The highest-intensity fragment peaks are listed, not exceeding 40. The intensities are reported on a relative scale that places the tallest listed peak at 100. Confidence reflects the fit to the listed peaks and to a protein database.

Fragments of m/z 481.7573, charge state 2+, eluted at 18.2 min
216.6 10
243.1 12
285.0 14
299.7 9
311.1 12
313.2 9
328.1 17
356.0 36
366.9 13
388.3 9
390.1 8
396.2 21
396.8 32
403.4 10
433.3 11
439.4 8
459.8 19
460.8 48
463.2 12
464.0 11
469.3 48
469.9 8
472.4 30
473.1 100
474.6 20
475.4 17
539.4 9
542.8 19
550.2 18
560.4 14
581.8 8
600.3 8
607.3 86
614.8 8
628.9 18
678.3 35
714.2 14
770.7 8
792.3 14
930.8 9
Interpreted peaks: [(403.4, "y3"), (550.2, "y4"), (607.3, "y5"), (678.3, "y6"), (792.3, "y7"), (396.8, "y7++"), (285.0, "b3"), (356.0, "b4"), (560.4, "b6"), (396.2, "b5-NH3"), (473.1, "parent-H2O++")]
Peptide call: LGNAGFVER
Probability correct: 0.99
Could also be: none found
Calculated mass: 961.4981 Da
Explained intensity: 47%
Bonds covered: 5 of 8
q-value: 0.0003
Protein match: Valine--tRNA ligase (valS, B2UMS7)
Residues whose order the peaks leave open: L1-G2, V7-R9

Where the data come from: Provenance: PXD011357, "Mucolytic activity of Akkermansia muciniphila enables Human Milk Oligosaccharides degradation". Sample species: Akkermansia muciniphila ATCC BAA-835. Cell pellets lysed in SDS/DTT buffer by sonication; 40 µg protein run on a Bis-Tris gel, each lane cut into 3 slices, in-gel trypsin digestion; nLC-MS/MS on LTQ-Orbitrap XL, MaxQuant label-free quantification. Sample details: strain: Muc T (ATCC BAA-835); material: cells; genotype: wild type; medium: basal medium with 0.5% purified mucin; time: 15 h. Proteolysis: trypsin. Peptides were fragmented with CID. Low-resolution MS/MS; allow 0.5 m/z on fragment masses.